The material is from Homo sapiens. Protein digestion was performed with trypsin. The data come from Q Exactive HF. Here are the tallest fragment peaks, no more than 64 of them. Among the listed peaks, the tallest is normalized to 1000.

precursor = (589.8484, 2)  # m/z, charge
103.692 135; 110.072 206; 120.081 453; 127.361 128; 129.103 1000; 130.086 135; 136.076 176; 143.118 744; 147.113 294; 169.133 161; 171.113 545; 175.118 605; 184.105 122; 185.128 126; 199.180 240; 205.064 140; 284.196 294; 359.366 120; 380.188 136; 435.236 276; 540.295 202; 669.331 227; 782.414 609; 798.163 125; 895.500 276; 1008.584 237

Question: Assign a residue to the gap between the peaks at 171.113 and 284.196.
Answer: Observed difference: 113.083. Matching residue: leucine or isoleucine (L/I). Residue mass: 113.084.

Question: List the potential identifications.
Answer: AVLLLEHVER
Conf.: 99%

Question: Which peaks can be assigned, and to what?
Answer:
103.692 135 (?); 110.072 206 (imm(H)); 120.081 453 (?); 127.361 128 (?); 129.103 1000 (?); 130.086 135 (?); 136.076 176 (?); 143.118 744 (a2); 147.113 294 (?); 169.133 161 (?); 171.113 545 (b2); 175.118 605 (y1); 184.105 122 (?); 185.128 126 (?); 199.180 240 (?); 205.064 140 (?); 284.196 294 (b3); 359.366 120 (?); 380.188 136 (?); 435.236 276 (?); 540.295 202 (?); 669.331 227 (y5); 782.414 609 (y6); 798.163 125 (?); 895.500 276 (y7); 1008.584 237 (y8)